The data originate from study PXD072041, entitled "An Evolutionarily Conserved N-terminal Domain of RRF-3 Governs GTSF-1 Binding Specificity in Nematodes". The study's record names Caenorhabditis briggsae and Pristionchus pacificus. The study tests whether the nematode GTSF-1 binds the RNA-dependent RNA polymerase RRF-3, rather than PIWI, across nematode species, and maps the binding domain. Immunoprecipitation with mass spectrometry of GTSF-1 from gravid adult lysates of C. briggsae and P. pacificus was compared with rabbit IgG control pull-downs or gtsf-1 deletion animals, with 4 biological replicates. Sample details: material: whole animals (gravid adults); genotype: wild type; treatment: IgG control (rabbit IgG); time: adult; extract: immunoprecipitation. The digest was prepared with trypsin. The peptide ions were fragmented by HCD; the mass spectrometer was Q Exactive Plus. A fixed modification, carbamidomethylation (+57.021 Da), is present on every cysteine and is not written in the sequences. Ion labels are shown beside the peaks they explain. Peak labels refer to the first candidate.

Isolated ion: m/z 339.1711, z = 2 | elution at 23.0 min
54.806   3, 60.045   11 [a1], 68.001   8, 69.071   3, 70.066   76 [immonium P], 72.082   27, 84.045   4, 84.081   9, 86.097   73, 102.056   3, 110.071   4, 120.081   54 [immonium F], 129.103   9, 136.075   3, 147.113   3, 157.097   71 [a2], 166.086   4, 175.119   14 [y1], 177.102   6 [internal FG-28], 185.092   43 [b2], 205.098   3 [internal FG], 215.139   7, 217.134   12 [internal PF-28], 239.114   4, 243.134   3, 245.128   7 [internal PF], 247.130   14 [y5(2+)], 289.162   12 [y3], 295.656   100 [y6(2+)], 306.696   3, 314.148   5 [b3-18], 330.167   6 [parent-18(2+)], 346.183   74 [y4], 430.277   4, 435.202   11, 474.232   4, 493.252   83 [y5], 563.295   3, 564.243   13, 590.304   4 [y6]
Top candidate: SPFGGGR (75%)
Precursor neutral mass: 676.328 Da